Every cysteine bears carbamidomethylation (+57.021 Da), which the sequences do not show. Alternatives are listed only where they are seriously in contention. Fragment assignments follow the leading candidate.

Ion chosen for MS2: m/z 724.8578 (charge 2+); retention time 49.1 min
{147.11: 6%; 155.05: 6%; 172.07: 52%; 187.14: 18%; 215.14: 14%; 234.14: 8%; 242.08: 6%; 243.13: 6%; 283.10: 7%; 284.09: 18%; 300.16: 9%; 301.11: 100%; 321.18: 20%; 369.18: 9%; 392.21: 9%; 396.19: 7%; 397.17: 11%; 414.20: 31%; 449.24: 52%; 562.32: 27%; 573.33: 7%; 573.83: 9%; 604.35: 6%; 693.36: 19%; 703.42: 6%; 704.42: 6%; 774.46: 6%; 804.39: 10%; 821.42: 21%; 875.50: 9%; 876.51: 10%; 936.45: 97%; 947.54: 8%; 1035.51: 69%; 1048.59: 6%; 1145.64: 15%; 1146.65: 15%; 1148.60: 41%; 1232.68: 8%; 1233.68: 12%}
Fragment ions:
147.11	y1
155.05	b2-NH3
172.07	b2
215.14	internal EL-CO
234.14	y2
243.13	internal EL
283.10	b3-H2O
284.09	b3-NH3
300.16	internal GEL
301.11	b3
321.18	y3
392.21	y4
396.19	b4-H2O
397.17	b4-NH3
414.20	b4
449.24	y5
562.32	y6
693.36	y7
804.39	y8-NH3
821.42	y8
936.45	y9
1035.51	y10
1148.60	y11
Peptide: NGELVDQMIGASSK
Confidence: 99%
Competing matches: none found
Mods: none | Chemical formula: C59H101N17O23S | Calculated mass: 1447.6977 Da | Backbone bonds with an ion: 12 of 13 | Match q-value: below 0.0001 | Neutral mass: 1447.701 Da | Residues whose order the peaks leave open: N1-G2

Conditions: The study covers Sulfurospirillum multivorans and Sulfurospirillum cavolei NBRC 109482. Sample conditions: material: cells; extract: crude extract, short SDS gel cleanup. enzyme=trypsin. Instrument used: Orbitrap Fusion. Fragmentation used: HCD.